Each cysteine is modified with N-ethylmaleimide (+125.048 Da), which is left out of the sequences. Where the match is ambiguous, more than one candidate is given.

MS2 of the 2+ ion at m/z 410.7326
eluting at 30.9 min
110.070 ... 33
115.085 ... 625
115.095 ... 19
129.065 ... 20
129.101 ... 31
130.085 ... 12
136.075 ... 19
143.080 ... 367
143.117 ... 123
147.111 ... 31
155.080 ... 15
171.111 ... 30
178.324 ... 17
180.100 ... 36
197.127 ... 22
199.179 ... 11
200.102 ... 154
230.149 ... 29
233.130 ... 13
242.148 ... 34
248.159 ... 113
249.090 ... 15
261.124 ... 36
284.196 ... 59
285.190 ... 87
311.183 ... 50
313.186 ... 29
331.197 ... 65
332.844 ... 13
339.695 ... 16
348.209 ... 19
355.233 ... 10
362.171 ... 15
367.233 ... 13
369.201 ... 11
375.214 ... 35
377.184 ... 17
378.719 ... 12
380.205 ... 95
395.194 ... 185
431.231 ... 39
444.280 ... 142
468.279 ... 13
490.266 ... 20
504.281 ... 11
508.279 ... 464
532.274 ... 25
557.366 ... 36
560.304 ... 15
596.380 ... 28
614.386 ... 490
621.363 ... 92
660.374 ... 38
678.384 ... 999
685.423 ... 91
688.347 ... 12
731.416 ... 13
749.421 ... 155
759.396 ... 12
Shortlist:
- AAGLLM[Oxidation]TK	0.99
Precursor mass error: -2.2 ppm; Matched intensity: 91%; Observed mass: 819.451 Da
Marked peaks: {"115.085": "a2", "129.065": "int. AG", "129.101": "y1-H2O", "130.085": "y1-NH3", "143.080": "b2", "143.117": "int. GL-CO", "147.111": "y1", "171.111": "int. GL", "200.102": "b3", "230.149": "y2-H2O", "233.130": "int. LM[Oxidation]-CO", "242.148": "int. AGL", "248.159": "y2", "249.090": "int. M[Oxidation]T", "261.124": "int. LM[Oxidation]", "284.196": "int. GLL", "285.190": "a4", "311.183": "y5++", "313.186": "b4", "331.197": "y3-CH4SO", "339.695": "y6++", "355.233": "int. AGLL", "362.171": "int. LM[Oxidation]T", "375.214": "y7++", "377.184": "y3-H2O", "395.194": "y3", "431.231": "int. GLLM[Oxidation]", "444.280": "y4-CH4SO", "490.266": "y4-H2O", "508.279": "y4", "557.366": "y5-CH4SO", "614.386": "y6-CH4SO", "621.363": "y5", "660.374": "y6-H2O", "678.384": "y6", "685.423": "y7-CH4SO", "731.416": "y7-H2O", "749.421": "y7"}

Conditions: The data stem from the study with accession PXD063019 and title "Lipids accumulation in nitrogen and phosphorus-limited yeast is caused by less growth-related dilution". Species listed for the study: Yarrowia lipolytica and Rhodotorula toruloides. Conditions of this sample: strain: IFO0880; material: cells; method: label-free data-dependent acquisition, Orbitrap Fusion Lumos. Cleaved with trypsin. Spectra were acquired by HCD fragmentation.